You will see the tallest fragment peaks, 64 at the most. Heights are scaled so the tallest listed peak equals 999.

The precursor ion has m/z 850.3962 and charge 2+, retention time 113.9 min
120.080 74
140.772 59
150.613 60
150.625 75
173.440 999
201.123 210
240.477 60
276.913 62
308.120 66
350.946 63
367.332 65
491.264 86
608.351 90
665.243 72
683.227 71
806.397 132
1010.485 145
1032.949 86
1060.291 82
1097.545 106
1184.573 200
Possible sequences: {"DLGTESSGFTVDNVMK": "90%"}
Modifications: none | Chemical formula: C71H114N18O28S | Bond coverage: 5 of 15 | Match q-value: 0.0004 | Protein match: Centrosomal protein of 104 kDa (Cep104, Q80V31) | Measured neutral mass: 1698.778 Da | Residues the ladder does not order: D1-E5, G8-F9, T10-D12, N13-K16
Marked peaks: 491.264 -> y4; 806.397 -> y7; 1010.485 -> y9; 1097.545 -> y10; 1184.573 -> y11; 201.123 -> a2; 120.080 -> imm F

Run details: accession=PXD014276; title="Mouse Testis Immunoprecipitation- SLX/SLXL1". The sample was obtained from Mus musculus. Recorded for this sample: material: testis lysate; treatment: SLX/SLXL1 antibody immunoprecipitation. Digestion enzyme: trypsin. The experiment used HCD for fragmentation.